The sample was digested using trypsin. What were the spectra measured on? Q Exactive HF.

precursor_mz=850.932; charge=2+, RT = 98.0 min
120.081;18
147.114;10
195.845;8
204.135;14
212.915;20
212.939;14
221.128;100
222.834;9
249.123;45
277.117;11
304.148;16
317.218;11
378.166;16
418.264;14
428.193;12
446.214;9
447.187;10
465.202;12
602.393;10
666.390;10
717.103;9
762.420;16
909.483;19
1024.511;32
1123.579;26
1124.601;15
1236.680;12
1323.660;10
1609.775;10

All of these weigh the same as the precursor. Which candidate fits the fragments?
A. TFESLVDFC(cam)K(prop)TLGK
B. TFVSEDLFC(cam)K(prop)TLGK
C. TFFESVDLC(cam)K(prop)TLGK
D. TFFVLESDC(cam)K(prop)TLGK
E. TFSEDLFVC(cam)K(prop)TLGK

Candidate A.

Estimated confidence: fairly high, 90%
What each peak is: y1+ at 147.114; y2+ at 204.135; y3+ at 317.218; y4+ at 418.264; y5+ at 602.393; y6+ at 762.420; y7+ at 909.483; y8+ at 1024.511; y9+ at 1123.579; y10+ at 1236.680; b2+ at 249.123; b3+ at 378.166; b4+ at 465.202; b4-H2O+ at 447.187; a2+ at 221.128; FE internal at 277.117; F immonium at 120.081